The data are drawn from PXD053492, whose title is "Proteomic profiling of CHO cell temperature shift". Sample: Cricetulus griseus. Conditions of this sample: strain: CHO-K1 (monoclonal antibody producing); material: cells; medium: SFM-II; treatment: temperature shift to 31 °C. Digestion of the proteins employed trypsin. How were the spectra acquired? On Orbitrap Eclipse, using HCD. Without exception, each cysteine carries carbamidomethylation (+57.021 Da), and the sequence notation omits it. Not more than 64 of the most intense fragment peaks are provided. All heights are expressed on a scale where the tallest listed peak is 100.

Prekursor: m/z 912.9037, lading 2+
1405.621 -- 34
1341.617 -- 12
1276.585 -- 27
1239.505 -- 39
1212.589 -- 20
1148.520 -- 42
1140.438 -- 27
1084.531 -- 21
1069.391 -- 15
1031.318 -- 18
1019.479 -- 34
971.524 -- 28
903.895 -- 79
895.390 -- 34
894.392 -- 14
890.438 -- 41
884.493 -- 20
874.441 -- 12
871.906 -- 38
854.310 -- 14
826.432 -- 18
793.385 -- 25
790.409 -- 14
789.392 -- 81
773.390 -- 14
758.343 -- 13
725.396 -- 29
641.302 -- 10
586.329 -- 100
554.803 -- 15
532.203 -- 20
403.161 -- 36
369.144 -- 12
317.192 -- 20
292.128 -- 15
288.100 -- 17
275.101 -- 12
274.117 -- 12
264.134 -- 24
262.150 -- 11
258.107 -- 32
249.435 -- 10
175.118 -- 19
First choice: QYQEQEETPEM(ox)VAAR (firm, 98%)
Modified residues: oxidation on M11
Monoisotopic mass: 1823.7996 Da
Precursor error: -3.7 ppm
Intensity explained: 52%
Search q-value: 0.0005
Observed mass: 1823.793 Da
Annotation:
| m/z | ion |
|---|---|
| 175.118 | y1 |
| 258.107 | internal-QE |
| 264.134 | a2 |
| 274.117 | b2-18 |
| 275.101 | b2-17 |
| 292.128 | b2 |
| 317.192 | y3 |
| 403.161 | b3-17 |
| 532.203 | b4-17 |
| 725.396 | y7-64 |
| 758.343 | y13-18^2+ |
| 789.392 | y7 |
| 890.438 | y8 |
| 903.895 | parent-18^2+ |
| 1019.479 | y9 |
| 1148.520 | y10 |
| 1276.585 | y11 |
| 1341.617 | y12-64 |
| 1405.621 | y12 |